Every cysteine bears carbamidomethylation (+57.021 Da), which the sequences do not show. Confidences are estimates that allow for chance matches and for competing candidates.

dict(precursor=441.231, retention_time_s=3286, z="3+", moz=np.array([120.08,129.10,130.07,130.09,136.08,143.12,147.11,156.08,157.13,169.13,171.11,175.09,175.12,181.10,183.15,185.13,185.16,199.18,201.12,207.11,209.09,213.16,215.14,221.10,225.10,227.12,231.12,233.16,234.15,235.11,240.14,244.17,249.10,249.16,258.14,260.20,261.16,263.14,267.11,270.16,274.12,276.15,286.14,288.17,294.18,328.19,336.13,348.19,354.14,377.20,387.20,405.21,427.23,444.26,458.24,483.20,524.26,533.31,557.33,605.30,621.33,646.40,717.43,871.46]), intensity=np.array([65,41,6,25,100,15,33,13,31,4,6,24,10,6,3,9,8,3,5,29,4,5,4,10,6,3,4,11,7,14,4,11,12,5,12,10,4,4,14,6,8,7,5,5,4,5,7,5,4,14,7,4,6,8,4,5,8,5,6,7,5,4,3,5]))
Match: AIEHSFLFTEK
Estimated probability: 0.99
Monoisotopic mass: 1320.6714 Da
Intensity explained: 35%
Cleavages seen: 5 of 10
From protein: Iron-sulfur cluster-binding protein (TDE_2371, Q73K51)
Protein positions: 257-267
Residues whose order the peaks leave open: A1-I2, E3-H4, S5-F8
Fragment matches:
  147.11 y_1
  276.15 y_2
  377.20 y_3
  871.46 y_7
  185.13 b_2
  129.10 y_1-H2O
  130.09 y_1-NH3
  258.14 y_2-H2O
  157.13 a_2
  336.13 int EHS-H2O
  348.19 int SFL
  354.14 int EHS
  120.08 Imm-F

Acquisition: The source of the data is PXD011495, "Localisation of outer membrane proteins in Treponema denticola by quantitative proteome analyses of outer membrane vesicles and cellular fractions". Sample species: Treponema denticola ATCC 35405. Recorded for this sample: strain: ATCC 35405. Digestion protease: trypsin. Measurements were performed with Q Exactive as the instrument.